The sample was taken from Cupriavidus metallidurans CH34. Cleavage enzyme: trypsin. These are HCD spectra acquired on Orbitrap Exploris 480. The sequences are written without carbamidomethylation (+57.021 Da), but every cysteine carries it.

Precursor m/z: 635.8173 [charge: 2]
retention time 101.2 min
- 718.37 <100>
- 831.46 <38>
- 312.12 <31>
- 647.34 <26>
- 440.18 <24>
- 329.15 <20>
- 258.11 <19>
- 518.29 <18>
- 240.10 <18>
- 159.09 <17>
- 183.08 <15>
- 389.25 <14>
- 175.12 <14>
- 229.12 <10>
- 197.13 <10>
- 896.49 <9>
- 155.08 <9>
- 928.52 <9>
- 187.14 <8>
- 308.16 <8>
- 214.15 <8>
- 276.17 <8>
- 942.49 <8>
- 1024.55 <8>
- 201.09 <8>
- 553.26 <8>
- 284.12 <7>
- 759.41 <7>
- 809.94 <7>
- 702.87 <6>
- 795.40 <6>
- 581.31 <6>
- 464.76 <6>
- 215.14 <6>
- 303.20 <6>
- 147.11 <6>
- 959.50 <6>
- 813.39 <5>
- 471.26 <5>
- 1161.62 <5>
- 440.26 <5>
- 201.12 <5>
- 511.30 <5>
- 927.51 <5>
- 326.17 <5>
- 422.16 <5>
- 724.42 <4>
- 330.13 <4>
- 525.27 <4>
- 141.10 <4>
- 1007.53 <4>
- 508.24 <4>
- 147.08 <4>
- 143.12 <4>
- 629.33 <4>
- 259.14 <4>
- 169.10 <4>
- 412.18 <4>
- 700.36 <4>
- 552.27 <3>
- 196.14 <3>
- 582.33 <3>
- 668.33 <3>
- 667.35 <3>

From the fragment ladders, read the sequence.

At charge 2+, a precursor m/z of 635.8173 gives a neutral mass of 1269.620 Da.

y ladder as read from the C-terminus, with water plus a proton (19.018) as the base:
y1 175.12: +156.10 = R
y2 276.17: +101.05 = T
y3 389.25: +113.08 = L/I
y4 518.29: +129.04 = E
y5 647.34: +129.05 = E
y6 718.37: +71.03 = A
y7 831.46: +113.09 = L/I
Final y -> MH+: 439.17 = an open gap

b series, read from the N-terminus, starting from a proton (1.007):
b ion 183.08: +182.07 = an open gap
b ion 312.12: +129.04 = E
b ion 440.18: +128.06 = Q
b ion 553.26: +113.08 = L/I

These singly charged ions give only part of the sequence: [182.07 Da]EQLAEELTR. I and L are not distinguished.

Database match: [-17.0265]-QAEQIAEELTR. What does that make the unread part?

- [-17.0265]-QA: calculated 182.069, observed 182.07
Whole peptide: calculated 1269.620 Da, measured 1269.620.

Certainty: 0.99
Annotated peaks: {"a2": 155.08, "y1": 175.12, "b2": 183.08, "internal LT-CO": 187.14, "internal LT-H2O": 197.13, "internal AE": 201.09, "internal LT": 215.14, "internal EQ-H2O": 240.10, "internal EQ": 258.11, "y2-NH3": 259.14, "y2": 276.17, "a3": 284.12, "b3": 312.12, "internal AEQ": 329.15, "internal AEE": 330.13, "y3": 389.25, "a4": 412.18, "b4": 440.18, "y8-H2O^2": 471.26, "y4": 518.29, "a5": 525.27, "b5": 553.26, "y5-H2O": 629.33, "y5": 647.34, "y6-H2O": 700.36, "y6": 718.37, "y7": 831.46, "y8-NH3": 942.49}